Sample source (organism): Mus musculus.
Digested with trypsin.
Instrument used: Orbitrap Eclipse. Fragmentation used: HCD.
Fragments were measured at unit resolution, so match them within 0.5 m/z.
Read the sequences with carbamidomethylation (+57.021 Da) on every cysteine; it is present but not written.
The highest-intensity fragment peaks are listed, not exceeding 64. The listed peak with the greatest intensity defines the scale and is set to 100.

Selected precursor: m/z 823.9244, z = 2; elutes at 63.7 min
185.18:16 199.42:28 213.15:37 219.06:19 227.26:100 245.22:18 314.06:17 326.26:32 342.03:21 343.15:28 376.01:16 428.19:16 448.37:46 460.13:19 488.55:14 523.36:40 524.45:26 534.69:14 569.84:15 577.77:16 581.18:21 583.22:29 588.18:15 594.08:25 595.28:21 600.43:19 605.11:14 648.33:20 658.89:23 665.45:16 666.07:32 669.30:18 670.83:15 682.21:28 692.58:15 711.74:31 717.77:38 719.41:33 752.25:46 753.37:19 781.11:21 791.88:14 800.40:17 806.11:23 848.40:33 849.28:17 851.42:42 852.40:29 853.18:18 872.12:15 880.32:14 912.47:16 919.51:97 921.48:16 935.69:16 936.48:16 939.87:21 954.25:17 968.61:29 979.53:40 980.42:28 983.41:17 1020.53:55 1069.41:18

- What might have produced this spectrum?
  LLVEDGTAEATVICR
Match probability: 99%
Also possible: none close

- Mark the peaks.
  448.37 -> y3, 648.33 -> y5, 719.41 -> y6, 848.40 -> y7, 919.51 -> y8, 1020.53 -> y9, 227.26 -> b2, 326.26 -> b3, 849.28 -> y7 13C

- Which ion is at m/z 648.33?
  The ion at m/z 648.33 is y5, corresponding to the last 5 residues (TVICR), charge 1+.

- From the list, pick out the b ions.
  b2 and b3.